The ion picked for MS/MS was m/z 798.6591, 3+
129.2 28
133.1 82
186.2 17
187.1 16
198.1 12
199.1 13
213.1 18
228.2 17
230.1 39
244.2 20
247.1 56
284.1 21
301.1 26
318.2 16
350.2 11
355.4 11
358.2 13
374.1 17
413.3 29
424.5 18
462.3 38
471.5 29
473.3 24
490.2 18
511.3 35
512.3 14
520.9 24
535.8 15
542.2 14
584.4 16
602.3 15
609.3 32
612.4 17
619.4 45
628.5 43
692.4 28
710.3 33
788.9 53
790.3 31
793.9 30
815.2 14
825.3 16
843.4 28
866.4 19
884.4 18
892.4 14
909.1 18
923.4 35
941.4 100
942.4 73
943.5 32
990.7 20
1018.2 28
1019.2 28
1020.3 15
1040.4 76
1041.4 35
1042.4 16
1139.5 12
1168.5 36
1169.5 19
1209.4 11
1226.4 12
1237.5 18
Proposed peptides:
* KVSDVT[Phospho]SSGVQSFDEEEGDANN 45%
* KVSDVTS[Phospho]SGVQSFDEEEGDANN 30%
* KVS[Phospho]DVTSSGVQSFDEEEGDANN 20%
* KVSDVTSS[Phospho]GVQSFDEEEGDANN 5%
Taxon: Mus musculus
Neutral mass: 2392.955 Da
Peak labels for the leading candidate:
y1 133.1
b2 228.2
y2-NH3 230.1
y2 247.1
y3-NH3 301.1
y3 318.2
b7-H3PO4^2 350.2
b4-NH3 413.3
y5 490.2
b5-H2O 511.3
b10^2 520.9
b11-H3PO4^2 535.8
b6-H3PO4 612.4
y6 or b12-H2O^2 619.4
b12^2 628.5
b6-H2O 692.4
b6 710.3
b9-H3PO4 843.4
b8-H2O 866.4
b8 884.4
b9-H2O 923.4
b9 941.4
b9 13C 942.4
b10 1040.4
b10 13C 1041.4
y10 1139.5
b11 1168.5
b11 13C 1169.5
y11-NH3 1209.4
y11 1226.4
b12-H2O 1237.5

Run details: The sample is from Mus musculus. For digestion, trypsin was used. The fragmentation method was HCD, and the measurements were made on Orbitrap Fusion. Fragment tolerance: 0.5 m/z.